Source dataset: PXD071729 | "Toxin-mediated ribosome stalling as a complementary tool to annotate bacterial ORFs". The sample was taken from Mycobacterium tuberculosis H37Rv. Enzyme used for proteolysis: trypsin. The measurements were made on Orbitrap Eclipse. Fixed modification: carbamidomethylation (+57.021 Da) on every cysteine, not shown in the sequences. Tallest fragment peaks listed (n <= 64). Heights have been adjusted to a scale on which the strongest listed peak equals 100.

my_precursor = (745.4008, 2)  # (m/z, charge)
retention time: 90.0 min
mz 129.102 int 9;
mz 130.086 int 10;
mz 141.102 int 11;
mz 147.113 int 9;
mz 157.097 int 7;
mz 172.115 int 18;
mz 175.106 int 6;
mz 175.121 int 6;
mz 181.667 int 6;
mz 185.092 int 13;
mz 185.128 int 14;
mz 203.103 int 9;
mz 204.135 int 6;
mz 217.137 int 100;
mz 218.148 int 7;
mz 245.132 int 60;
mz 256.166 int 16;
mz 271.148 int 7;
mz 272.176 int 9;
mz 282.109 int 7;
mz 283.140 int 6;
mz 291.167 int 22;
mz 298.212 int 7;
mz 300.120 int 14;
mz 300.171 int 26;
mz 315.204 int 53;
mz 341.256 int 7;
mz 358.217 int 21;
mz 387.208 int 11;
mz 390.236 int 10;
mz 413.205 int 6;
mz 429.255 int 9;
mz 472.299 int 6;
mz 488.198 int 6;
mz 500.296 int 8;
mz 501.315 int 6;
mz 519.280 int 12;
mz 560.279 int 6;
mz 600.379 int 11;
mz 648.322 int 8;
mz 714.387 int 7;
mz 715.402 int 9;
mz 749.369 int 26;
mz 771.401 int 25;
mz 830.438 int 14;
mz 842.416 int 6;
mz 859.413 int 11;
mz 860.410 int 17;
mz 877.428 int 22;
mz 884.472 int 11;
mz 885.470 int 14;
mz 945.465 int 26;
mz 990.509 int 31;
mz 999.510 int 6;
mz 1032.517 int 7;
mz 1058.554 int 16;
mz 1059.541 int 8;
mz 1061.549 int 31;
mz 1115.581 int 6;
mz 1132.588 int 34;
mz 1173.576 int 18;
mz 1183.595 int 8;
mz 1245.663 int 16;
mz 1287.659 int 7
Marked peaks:
a2	217.137
b2	245.132
y11	1132.588
y9	990.509
y10	1061.549
y7	749.369
y8	877.428
y3	291.167
b3	358.217
y8-NH3	860.410
y12	1245.663
internal LAA	256.166
internal LA	185.128
y5	519.280
y8-H2O	859.413
y4	390.236
y1-NH3	130.086
y1-H2O	129.102
y1	147.113
b4	429.255
b5	500.296
y6	648.322
internal LLA	298.212
y2	204.135
internal QTEE	488.198
a5	472.299
Best candidate: MLLAAIQTEEVSGK (high)
Modifications: none
Calculated monoisotopic mass: 1488.7858 Da
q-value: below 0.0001
Species: Mycobacterium tuberculosis
Neutral mass: 1488.787 Da
Order taken from the database: M1-L2